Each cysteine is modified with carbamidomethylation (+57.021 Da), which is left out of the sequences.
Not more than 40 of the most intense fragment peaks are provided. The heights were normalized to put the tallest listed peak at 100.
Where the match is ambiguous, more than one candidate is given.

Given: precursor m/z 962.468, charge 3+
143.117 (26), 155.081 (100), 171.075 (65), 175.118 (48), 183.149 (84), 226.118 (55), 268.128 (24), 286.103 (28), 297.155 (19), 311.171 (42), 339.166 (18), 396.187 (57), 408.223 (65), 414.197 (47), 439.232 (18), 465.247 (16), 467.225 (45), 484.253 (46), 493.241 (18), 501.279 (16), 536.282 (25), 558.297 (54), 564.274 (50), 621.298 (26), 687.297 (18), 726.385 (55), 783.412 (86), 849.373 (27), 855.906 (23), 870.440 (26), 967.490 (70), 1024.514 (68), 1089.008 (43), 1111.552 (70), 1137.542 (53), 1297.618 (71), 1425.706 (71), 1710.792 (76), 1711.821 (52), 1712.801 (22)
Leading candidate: GLTGP(+15.99)IGPP(+15.99)GPAGAP(+15.99)GDKGESGPSGPAGPTGAR (unlikely, 25%) / GLTGPIGP(+15.99)P(+15.99)GPAGAP(+15.99)GDKGESGPSGPAGPTGAR (unlikely, 5%) / none of these (likely, 70%)
Observed mass: 2884.382 Da
Assignments for the leading candidate:
143.117 → a2
155.081 → int. GP
171.075 → int. GP(+15.99)
175.118 → y1
226.118 → int. GPA
268.128 → int. GPP(+15.99)
286.103 → int. P(+15.99)GD
297.155 → int. PAGA
311.171 → b4-H2O
339.166 → int. P(+15.99)GPA
396.187 → int. P(+15.99)GPAG
414.197 → int. P(+15.99)GDK
467.225 → int. P(+15.99)GPAGA
484.253 → y11²⁺
493.241 → int. PP(+15.99)GPAG
501.279 → y5
558.297 → y6
726.385 → y8
783.412 → y9
855.906 → y19²⁺
870.440 → y10
967.490 → y11
1024.514 → y12
1089.008 → y25²⁺
1111.552 → y13
1137.542 → y26²⁺
1297.618 → y15
1425.706 → y16
1710.792 → y19

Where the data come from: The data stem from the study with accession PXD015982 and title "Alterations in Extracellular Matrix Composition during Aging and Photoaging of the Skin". This sample is of Homo sapiens origin. Sample details: material: skin, inner arm (sun-protected); extract: insoluble ECM fraction (CNBr digest). Peptides were produced with trypsin as the protease. Instrument of acquisition: LTQ Orbitrap Velos.